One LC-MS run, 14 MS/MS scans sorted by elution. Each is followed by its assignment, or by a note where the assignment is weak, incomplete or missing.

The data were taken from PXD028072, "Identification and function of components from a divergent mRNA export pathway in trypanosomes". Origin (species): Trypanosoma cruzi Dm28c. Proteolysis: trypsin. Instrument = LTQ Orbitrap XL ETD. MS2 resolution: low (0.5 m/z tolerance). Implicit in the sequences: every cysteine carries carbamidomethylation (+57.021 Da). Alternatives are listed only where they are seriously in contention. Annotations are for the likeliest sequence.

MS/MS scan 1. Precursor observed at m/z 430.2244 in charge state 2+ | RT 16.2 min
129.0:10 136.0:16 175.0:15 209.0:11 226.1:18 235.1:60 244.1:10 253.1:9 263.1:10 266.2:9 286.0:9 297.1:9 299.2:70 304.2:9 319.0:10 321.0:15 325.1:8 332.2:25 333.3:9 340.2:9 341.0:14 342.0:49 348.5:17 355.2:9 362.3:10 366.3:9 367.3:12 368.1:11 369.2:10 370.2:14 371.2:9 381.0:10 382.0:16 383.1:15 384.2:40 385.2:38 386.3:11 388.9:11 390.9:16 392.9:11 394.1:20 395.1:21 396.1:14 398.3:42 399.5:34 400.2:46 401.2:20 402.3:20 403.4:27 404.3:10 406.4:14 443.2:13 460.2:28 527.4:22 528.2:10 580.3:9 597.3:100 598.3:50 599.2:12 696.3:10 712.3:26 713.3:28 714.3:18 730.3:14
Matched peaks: y3 +GQK at 332.2 | y4 +Q at 460.2 | y5 +H at 597.3 | y5(2+) at 299.2 | b2 +YV at 263.1 | b3 +H at 400.2 | b6 +QGQ at 713.3 | y4-NH3 at 443.2 | y5-NH3 at 580.3 | a2 at 235.1 | y6 or b6-NH3 at 696.3 | y5 13C at 598.3
Possible sequences: {"YVHQGQK": 0.80, "anything else": 0.20}

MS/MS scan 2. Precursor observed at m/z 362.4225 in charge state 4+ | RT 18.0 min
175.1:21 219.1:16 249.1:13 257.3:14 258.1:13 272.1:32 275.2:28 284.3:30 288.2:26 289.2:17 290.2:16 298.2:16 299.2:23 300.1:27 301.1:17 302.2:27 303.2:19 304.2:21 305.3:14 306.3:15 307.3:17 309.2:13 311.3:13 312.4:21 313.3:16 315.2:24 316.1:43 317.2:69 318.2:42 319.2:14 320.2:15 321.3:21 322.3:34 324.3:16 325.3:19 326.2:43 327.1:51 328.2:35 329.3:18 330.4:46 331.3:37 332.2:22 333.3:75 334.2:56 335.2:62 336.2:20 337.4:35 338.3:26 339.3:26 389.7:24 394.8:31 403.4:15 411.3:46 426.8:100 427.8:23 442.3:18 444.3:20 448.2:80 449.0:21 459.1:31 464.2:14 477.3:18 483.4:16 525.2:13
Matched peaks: none made
Possible sequences: no confident match

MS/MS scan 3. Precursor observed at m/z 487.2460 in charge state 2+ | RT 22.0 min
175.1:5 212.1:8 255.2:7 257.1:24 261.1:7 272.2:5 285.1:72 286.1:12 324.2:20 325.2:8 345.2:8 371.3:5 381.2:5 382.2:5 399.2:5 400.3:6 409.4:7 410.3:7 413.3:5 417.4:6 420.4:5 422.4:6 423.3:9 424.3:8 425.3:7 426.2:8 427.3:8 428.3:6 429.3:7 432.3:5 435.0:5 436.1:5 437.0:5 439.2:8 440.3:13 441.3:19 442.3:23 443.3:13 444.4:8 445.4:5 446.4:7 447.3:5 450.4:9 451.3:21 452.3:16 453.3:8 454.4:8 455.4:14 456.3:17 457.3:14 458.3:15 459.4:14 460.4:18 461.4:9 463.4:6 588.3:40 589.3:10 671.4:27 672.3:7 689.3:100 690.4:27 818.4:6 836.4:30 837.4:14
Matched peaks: y1 +R at 175.1 | y2 +P at 272.2 | y6 at 588.3 | y7 +T at 689.3 | y7(2+) at 345.2 | y8 +F at 836.4 | b2 +HF at 285.1 | y2-NH3 at 255.2 | y4-H2O at 426.2 | y7-H2O at 671.4 | y8-H2O at 818.4 | a2 at 257.1 | y6 13C at 589.3 | y7 13C at 690.4 | y8 13C at 837.4
Possible sequences: {"HFTGSTAPR": 0.95}
Theoretical neutral mass: 972.4777 Da | Intensity explained: 45%

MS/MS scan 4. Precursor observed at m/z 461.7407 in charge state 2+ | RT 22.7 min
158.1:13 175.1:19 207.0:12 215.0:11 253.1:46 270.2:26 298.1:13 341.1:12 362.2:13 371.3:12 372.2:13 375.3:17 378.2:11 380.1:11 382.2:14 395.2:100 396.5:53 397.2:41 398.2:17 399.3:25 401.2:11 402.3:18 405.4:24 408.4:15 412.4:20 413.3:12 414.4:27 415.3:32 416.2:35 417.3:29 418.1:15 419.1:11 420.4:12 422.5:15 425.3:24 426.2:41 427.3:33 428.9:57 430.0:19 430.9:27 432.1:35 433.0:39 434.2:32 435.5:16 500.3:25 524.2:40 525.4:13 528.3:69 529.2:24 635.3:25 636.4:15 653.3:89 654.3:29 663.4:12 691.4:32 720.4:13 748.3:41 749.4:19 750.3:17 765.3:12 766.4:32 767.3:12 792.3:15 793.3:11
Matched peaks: y1 +R at 175.1 | y3 +YG at 395.2 | y4 +E at 524.2 | y5 +E at 653.3 | y6(2+) +R at 405.4 | b2 +LR at 270.2 | b3 +E at 399.3 | b4 +E at 528.3 | b5 +Y at 691.4 | b6 +G at 748.3 | y1-NH3 at 158.1 | y3-NH3 at 378.2 | y5-H2O at 635.3 | b3-NH3 at 382.2 | a3 at 371.3 | y4 13C at 525.4 | b4 13C at 529.2 | y5 13C at 654.3 | b6 13C at 749.4
Possible sequences: {"LREEYGR": 0.95}
Theoretical neutral mass: 921.4668 Da | Intensity explained: 39%

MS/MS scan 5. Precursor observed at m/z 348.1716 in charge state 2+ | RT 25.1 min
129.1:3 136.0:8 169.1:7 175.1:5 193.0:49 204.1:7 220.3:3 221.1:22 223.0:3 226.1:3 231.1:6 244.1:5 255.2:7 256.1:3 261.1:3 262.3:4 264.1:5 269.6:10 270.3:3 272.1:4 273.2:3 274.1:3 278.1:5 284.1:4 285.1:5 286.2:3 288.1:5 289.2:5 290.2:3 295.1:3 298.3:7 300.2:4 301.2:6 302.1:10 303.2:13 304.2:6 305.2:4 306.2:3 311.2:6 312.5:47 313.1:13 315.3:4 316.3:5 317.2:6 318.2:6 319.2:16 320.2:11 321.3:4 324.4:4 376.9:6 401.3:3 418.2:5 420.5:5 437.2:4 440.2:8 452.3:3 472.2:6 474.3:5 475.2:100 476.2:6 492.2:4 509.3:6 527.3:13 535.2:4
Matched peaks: y2 +GK at 204.1 | y3 +D at 319.2 | y4 +V at 418.2 | y5 +G at 475.2 | b2 +GY at 221.1 | b3 +G at 278.1 | b5 +VD at 492.2 | y3-NH3 at 302.1 | a2 at 193.0 | Imm-Y at 136.0 | y5 13C at 476.2
Possible sequences: {"GYGVDGK": 0.50, "anything else": 0.50}

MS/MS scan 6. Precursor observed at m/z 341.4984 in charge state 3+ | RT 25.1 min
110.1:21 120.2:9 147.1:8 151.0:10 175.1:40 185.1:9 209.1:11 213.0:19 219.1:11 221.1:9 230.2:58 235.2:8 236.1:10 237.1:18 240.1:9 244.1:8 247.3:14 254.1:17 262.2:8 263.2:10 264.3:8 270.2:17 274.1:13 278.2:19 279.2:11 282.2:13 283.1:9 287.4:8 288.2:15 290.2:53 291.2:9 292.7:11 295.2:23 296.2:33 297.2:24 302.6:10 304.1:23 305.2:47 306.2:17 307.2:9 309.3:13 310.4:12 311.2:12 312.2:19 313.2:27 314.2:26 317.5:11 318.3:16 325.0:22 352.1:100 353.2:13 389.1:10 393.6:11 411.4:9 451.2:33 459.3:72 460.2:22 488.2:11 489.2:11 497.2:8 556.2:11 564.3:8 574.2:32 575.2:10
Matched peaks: y1 +R at 175.1 | y3 +HF at 459.3 | y3(2+) at 230.2 | y4 +D at 574.2 | y6(2+) +DP at 393.6 | y7(3+) +V at 296.2 | b2 +HV at 237.1 | b3 +D at 352.1 | b5 +PD at 564.3 | y2-H2O at 304.1 | b2-H2O at 219.1 | a2 at 209.1 | Imm-H at 110.1 | b3 13C at 353.2 | y3 13C at 460.2 | y4 13C at 575.2
Possible sequences: {"HVDPDHFR": 0.60, "anything else": 0.40}

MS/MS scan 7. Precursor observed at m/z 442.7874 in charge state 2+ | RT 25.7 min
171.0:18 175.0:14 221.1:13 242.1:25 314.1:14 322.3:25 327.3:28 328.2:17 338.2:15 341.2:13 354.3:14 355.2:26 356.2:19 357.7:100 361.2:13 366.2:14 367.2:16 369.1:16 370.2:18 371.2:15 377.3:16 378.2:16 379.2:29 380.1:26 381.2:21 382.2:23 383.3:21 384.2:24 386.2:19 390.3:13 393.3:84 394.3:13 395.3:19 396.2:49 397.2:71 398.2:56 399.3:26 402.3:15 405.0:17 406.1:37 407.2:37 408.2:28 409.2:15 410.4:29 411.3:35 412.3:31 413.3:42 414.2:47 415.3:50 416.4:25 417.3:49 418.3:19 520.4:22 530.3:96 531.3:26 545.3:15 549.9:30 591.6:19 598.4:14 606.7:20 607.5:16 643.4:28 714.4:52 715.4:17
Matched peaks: y1 +R at 175.0 | y3 +NK at 417.3 | y4 +I at 530.3 | y5 +I at 643.4 | y6 +A at 714.4 | y6(2+) at 357.7 | y7(2+) +A at 393.3 | b2 +VA at 171.0 | b3 +A at 242.1 | b4 +I at 355.2 | y3 13C at 418.3 | y4 13C at 531.3 | y6 13C at 715.4
Possible sequences: {"VAAIINKR": 0.90}
Theoretical neutral mass: 883.5603 Da | Intensity explained: 31%

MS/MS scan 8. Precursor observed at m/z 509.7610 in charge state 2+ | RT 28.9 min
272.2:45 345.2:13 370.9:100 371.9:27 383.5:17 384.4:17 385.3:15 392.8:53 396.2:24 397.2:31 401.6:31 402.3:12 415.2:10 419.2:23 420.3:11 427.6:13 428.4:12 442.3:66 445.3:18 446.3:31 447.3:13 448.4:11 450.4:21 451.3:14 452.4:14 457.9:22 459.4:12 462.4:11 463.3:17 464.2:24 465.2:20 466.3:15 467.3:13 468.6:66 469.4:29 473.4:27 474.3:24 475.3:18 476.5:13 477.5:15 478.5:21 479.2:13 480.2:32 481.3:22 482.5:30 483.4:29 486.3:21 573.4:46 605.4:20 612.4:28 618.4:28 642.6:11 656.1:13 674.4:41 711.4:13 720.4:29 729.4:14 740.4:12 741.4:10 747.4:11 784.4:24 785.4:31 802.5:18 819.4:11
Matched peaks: y2 +PR at 272.2 | y4 +TL at 486.3 | y5 +S at 573.4 | y6 +T at 674.4 | y7 +Q at 802.5 | y7(2+) at 401.6 | b3 +TDQ at 345.2 | b4 +T at 446.3 | b7 +STL at 747.4 | b7-H2O at 729.4
Possible sequences: {"TDQTSTLPR": 0.98}
Theoretical neutral mass: 1017.5091 Da | Intensity explained: 18%

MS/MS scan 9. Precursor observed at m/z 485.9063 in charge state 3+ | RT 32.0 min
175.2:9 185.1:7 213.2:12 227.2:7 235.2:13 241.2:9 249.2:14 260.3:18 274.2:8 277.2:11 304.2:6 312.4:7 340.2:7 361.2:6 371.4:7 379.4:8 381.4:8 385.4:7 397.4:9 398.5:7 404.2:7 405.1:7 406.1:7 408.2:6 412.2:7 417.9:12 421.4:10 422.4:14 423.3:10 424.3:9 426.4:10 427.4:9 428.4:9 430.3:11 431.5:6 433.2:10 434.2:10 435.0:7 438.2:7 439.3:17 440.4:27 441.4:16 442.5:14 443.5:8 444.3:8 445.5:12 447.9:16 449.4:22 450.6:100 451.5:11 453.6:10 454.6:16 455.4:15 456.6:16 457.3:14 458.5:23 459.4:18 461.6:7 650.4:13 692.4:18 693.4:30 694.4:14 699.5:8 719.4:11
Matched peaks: none made
Possible sequences: no confident match

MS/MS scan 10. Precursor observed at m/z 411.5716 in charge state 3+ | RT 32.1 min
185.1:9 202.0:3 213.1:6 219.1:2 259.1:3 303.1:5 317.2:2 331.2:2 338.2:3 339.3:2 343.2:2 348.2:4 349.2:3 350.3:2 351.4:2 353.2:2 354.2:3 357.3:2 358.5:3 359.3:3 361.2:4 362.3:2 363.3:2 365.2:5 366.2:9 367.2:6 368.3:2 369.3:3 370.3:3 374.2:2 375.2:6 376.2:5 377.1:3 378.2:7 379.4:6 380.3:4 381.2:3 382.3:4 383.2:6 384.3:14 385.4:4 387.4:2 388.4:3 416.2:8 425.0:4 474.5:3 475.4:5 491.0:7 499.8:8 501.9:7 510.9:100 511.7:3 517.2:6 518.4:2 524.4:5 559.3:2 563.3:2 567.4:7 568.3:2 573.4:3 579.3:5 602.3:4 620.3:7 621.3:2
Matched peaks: y2 +YR at 338.2 | y9(2+) at 510.9 | b2 +VI at 213.1 | y6-H2O(2+) at 366.2 | a2 at 185.1
Possible sequences: {"VIATVPGKEYR": 0.80, "anything else": 0.20}

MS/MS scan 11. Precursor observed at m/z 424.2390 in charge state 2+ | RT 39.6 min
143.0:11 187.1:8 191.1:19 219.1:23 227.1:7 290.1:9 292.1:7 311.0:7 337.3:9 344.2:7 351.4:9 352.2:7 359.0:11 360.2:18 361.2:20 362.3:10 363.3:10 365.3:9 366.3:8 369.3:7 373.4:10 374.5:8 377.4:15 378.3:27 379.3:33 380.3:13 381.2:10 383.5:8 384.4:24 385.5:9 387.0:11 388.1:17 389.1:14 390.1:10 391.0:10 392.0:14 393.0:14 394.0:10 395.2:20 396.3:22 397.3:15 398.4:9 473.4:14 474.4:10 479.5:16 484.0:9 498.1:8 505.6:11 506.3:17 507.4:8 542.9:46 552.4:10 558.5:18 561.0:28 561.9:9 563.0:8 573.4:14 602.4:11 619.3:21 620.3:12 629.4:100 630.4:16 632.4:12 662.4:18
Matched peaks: y3 +ILK at 373.4 | y5 +AN at 558.5 | y6 +A at 629.4 | b2 +SM at 219.1 | b3 +A at 290.1 | b4 +A at 361.2 | b4-NH3 at 344.2 | a2 at 191.1 | y6 13C at 630.4
Possible sequences: {"SMAANILK": 0.60, "anything else": 0.40}

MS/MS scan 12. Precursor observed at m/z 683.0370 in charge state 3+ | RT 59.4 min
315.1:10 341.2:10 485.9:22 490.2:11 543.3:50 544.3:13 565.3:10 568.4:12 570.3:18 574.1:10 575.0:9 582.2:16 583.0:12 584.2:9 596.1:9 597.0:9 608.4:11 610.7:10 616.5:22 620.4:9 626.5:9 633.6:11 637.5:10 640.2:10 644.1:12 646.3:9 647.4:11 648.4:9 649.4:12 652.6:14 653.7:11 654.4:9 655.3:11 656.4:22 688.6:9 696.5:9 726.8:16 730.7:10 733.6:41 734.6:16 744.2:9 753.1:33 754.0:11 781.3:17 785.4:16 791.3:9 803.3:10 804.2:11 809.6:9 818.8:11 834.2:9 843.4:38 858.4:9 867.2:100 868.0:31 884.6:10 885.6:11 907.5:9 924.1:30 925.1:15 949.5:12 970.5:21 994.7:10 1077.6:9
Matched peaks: y5 at 543.3 | y6 +L at 656.4 | y7 +E at 785.4 | y8 +V at 884.6 | y13(2+) at 733.6 | y16(2+) +PGL at 867.2 | y17(2+) +N at 924.1 | b3 +AEN at 315.1 | b13(2+) at 696.5 | b14(2+) +L at 753.1 | b6 or b11(2+) at 582.2 | b16-H2O(2+) or b16-NH3(2+) at 843.4 | y5 13C at 544.3
Possible sequences: {"AENPGLPTHFVVELPTGIR": 0.90}
Theoretical neutral mass: 2046.0898 Da | Intensity explained: 39%

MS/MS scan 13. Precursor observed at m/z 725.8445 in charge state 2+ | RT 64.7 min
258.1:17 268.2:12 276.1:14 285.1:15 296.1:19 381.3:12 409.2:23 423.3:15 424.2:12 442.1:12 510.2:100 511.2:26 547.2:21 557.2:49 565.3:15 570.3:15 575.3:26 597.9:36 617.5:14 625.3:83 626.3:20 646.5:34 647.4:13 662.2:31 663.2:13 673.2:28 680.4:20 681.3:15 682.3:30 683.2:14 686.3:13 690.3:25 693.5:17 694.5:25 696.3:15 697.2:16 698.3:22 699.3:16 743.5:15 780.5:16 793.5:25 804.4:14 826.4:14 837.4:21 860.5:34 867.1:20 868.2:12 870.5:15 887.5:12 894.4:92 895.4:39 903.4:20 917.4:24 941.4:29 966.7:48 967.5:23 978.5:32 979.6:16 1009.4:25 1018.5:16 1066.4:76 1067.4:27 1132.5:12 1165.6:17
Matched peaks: none made
Possible sequences: unidentified

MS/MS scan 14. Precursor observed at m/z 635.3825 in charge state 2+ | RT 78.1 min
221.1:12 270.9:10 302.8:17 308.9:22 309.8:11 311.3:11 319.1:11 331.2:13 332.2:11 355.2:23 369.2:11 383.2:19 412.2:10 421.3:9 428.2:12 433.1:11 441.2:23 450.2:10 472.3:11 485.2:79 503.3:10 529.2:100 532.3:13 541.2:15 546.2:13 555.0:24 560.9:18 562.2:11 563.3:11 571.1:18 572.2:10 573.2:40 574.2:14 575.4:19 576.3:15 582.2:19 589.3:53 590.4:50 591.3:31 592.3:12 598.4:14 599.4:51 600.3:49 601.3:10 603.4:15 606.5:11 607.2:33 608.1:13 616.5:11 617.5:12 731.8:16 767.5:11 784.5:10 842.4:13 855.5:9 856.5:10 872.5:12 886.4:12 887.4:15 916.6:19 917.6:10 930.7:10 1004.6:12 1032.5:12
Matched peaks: none made
Possible sequences: unknown